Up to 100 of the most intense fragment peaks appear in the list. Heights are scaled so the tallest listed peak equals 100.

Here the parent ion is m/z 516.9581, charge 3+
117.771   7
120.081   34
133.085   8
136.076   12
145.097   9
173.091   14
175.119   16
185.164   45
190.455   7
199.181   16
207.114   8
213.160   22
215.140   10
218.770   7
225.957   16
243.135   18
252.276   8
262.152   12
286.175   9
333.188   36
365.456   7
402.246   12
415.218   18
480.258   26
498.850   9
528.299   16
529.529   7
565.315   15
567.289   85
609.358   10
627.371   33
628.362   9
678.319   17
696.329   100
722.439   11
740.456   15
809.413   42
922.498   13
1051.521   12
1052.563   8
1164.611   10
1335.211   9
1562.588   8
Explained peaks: 175.119 y1+; 262.152 y2+; 333.188 y3+; 480.258 y4+; 567.289 y5+; 696.329 y6+; 809.413 y7+; 922.498 y8+; 1164.611 y10+; 213.160 b2+; 627.371 b6+; 740.456 b7+; 678.319 y6-H2O+; 609.358 b6-H2O+; 722.439 b7-H2O+; 185.164 a2+; 145.097 internal TA-CO; 173.091 internal TA; 215.140 internal LE-CO; 243.135 internal LE; 286.175 internal TAL; 415.218 internal TALE; 120.081 immonium F
Best hit: LVTALELLESFASR
Certainty: very strong, 99%
Could also be: none found
Molecular formula: C70H117N17O22
Theoretical neutral mass: 1547.8559 Da
Share of listed intensity explained: 75%
Precursor neutral mass: 1547.852 Da
Residues the ladder does not order: L1-V2, T3-A4, L5-E6

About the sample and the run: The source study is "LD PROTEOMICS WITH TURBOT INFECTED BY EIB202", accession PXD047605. The analysed material came from Scophthalmus maximus. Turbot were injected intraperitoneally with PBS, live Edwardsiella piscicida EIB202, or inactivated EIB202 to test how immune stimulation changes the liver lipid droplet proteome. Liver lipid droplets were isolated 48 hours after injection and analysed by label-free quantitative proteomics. Recorded for this sample: material: liver lipid droplets; time: 48 hours post-injection; treatment: PBS injection (control). Digestion protease: trypsin. The spectra come from Q Exactive HF, and fragmentation was by HCD.